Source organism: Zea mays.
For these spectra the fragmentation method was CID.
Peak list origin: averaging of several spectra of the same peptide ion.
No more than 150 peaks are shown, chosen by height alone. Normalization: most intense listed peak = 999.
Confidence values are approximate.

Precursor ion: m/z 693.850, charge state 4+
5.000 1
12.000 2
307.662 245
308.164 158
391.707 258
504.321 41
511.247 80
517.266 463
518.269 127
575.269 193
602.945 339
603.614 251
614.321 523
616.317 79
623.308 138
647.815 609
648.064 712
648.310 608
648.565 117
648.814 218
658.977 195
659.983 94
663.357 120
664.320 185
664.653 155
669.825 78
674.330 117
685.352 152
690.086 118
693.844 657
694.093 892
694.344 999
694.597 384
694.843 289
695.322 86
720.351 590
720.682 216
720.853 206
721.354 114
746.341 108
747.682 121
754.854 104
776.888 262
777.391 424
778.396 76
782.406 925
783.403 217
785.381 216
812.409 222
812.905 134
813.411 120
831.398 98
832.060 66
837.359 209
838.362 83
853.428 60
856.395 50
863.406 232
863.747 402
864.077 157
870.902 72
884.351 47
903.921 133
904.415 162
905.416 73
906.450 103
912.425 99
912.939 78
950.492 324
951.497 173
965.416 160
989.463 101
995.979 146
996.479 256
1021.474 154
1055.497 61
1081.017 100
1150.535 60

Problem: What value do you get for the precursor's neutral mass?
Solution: Evaluating 4 × (m/z − 1.00728) gives 2771.371 Da.

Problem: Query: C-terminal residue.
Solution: Arginine, R.

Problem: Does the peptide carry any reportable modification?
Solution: Negative.

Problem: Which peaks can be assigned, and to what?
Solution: {"307.662": "y(6)^2+", "308.164": "y(6)^2+ isotope", "391.707": "y(8)^2+", "511.247": "b(9)^2+", "517.266": "y(5)", "518.269": "y(5) isotope", "575.269": "b(10)^2+", "614.321": "y(6)", "647.815": "y(24)^4+", "648.064": "y(24)^4+ isotope", "648.310": "y(24)^4+ 2nd isotope", "648.565": "y(24)^4+ 3rd isotope", "663.357": "b(6)", "664.320": "b(18)^3+", "664.653": "b(18)^3+ isotope", "669.825": "y(13)^2+", "685.352": "y(7)", "693.844": "precursor^4+", "694.093": "precursor^4+ isotope", "694.344": "precursor^4+ 2nd isotope", "694.597": "precursor^4+ 3rd isotope", "720.351": "y(14)^2+", "720.853": "y(14)^2+ isotope", "721.354": "y(14)^2+ 2nd isotope", "747.682": "y(21)^3+", "776.888": "y(15)^2+", "777.391": "y(15)^2+ isotope", "782.406": "y(8)", "783.403": "y(8) isotope", "785.381": "y(22)^3+", "812.409": "y(16)^2+", "812.905": "y(16)^2+ isotope", "813.411": "y(16)^2+ 2nd isotope", "853.428": "y(9)", "863.406": "y(24)^3+", "863.747": "y(24)^3+ isotope", "864.077": "y(24)^3+ 2nd isotope", "906.450": "b(8)", "950.492": "y(10)", "951.497": "y(10) isotope", "995.979": "b(18)^2+", "996.479": "b(18)^2+ isotope", "1021.474": "b(9)", "1055.497": "y(20)^2+"}

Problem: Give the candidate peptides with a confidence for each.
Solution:
1. ALPHIMGWDQALTNHHPAPAPPASSR [0.99]